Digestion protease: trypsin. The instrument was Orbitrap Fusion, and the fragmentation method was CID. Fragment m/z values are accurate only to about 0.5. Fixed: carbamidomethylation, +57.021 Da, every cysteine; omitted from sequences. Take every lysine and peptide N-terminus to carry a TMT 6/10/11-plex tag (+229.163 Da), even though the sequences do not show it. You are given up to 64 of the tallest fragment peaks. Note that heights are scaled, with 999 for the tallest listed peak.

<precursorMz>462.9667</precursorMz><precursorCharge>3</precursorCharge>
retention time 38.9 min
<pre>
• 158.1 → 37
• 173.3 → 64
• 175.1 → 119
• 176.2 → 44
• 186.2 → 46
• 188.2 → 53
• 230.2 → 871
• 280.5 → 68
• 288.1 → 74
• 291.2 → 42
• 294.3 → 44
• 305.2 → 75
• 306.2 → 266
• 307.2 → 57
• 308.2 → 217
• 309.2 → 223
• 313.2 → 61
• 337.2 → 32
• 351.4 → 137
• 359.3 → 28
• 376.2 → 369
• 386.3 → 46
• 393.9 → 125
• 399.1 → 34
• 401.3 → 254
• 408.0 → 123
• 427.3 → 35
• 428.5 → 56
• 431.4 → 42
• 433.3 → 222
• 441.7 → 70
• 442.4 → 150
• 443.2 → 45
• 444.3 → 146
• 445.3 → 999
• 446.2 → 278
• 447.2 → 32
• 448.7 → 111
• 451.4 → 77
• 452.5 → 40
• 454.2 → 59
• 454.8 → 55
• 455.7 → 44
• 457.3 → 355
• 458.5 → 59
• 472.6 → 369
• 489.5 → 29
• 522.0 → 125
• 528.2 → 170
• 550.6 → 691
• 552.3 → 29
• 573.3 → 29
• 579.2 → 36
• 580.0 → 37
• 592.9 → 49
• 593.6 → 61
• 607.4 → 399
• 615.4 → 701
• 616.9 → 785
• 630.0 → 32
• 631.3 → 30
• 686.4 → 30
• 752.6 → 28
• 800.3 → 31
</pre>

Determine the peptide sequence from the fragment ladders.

The precursor sits at m/z 462.9667 with charge 3+, so the neutral mass is 1385.878 Da.

For the y series, read from the C-terminus and start from water plus a proton (19.018):
y1 175.1: +156.1 = R
y2 288.1: +113.0 = L/I
y 444.3: +156.2 = a gap consistent with R, or G + V
y 573.3: +129.0 = E
y 686.4: +113.1 = L/I
y 800.3: +113.9 = N
The whole peptide (MH+) lies 586.6 above the last y ion, matching K(+229.16) with the terminal +229.16

The steps fix KNLE<156.2>LR, where a mass stands for residues that they leave open. I and L are not distinguished.

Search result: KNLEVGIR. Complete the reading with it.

156.2 = VG (calculated 156.090)
Its calculated mass is 1385.876 Da, and the precursor gives 1385.878.

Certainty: 99%
Fragment annotation: 175.1 [y1], 288.1 [y2], 351.4 [b2++], 408.0 [b3++], 444.3 [y4], 457.3 [precursor-H2O+++], 472.6 [b4++], 522.0 [b5++], 550.6 [b6++], 573.3 [y5], 607.4 [b7++], 686.4 [y6], 800.3 [y7]